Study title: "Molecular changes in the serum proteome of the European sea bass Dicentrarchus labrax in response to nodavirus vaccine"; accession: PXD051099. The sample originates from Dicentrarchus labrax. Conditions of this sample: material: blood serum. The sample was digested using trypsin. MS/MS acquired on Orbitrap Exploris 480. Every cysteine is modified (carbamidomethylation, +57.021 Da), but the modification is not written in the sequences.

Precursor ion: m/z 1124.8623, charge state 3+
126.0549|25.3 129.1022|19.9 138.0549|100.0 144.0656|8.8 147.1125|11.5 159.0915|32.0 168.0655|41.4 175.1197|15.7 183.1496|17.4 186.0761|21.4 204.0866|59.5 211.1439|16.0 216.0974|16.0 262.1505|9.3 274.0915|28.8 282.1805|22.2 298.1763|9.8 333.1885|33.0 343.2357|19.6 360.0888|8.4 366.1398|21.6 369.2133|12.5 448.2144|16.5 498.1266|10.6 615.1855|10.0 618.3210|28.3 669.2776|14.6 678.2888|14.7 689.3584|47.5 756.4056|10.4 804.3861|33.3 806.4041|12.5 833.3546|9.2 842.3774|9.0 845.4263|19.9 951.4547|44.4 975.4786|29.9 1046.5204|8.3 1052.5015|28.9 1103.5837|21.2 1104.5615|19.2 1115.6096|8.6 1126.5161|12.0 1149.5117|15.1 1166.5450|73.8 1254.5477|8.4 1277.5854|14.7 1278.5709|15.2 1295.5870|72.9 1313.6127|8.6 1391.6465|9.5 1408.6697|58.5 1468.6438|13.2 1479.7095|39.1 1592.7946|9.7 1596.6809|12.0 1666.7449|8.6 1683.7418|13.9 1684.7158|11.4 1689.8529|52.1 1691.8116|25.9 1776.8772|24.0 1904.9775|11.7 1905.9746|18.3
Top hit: MNKDGM[Oxidation]TTSGTNTLQSPLALENTFDAGLDASR
Confidence: toss-up
Competing matches: M[Oxidation]NKDGMTTSGTNTLQSPLALENTFDAGLDASR (toss-up)
Neutral mass: 3371.565 Da
Peak annotations, assuming the first:
ion	m/z
y1	175.1197
int PL-CO	183.1496
int PL	211.1439
y4-NH3++	216.0974
y2	262.1505
int PLA	282.1805
int SPL	298.1763
y3	333.1885
int SPLA	369.2133
y4	448.2144
y6	618.3210
b13-H2O++	669.2776
b13++	678.2888
y7	689.3584
y8	804.3861
b16++	842.3774
y16++	845.4263
y9	951.4547
y10	1052.5015
y11-NH3	1149.5117
y11	1166.5450
y12-H2O	1277.5854
y12-NH3	1278.5709
y12	1295.5870
y13-NH3	1391.6465
y13	1408.6697
b14	1468.6438
y14	1479.7095
y15	1592.7946
b16	1683.7418
y16	1689.8529
y17	1776.8772